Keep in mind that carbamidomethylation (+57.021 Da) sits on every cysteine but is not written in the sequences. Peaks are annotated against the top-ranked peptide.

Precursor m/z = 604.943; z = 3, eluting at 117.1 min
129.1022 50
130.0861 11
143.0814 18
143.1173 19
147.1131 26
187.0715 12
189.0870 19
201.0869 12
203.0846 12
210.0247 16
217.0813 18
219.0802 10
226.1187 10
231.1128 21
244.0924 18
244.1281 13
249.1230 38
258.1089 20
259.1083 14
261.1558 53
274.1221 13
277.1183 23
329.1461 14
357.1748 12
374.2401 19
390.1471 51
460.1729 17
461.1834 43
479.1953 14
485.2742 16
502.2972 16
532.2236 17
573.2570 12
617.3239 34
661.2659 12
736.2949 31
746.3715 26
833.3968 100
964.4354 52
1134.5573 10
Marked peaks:
mz,ion
129.10,y1-H2O
130.09,y1-NH3
143.08,internal AA
147.11,y1
187.07,internal EG
189.09,internal SE-CO
201.09,internal AE
203.08,internal MA
217.08,internal SE
219.08,internal MS
244.09,internal DQ
244.13,y2-NH3
249.12,a2
258.11,internal AEG
259.11,b2-H2O
261.16,y2
274.12,internal MAA
277.12,b2
329.15,internal AAEG
357.17,internal DQL
374.24,y3
390.15,b3-H2O
461.18,b4-H2O
479.20,b4
485.27,y4-NH3
502.30,y4
532.22,b5-H2O
617.32,y5
661.27,b6-H2O
736.29,b7
746.37,y6
833.40,y7
964.44,y8
1134.56,y10
Best candidate: EFMAAEGIMSEDQLNK 0.99
Formula: C76H121N19O28S2; Calculated monoisotopic mass: 1811.8070 Da; Cleavages seen: 12 of 15; Protein's organism: Leishmania tarentolae; Measured neutral mass: 1811.807 Da

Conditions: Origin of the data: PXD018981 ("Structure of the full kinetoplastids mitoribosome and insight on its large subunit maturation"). The study covers Leishmania tarentolae and Trypanosoma cruzi cruzi. Proteolysis: trypsin. Which instrument? Q Exactive.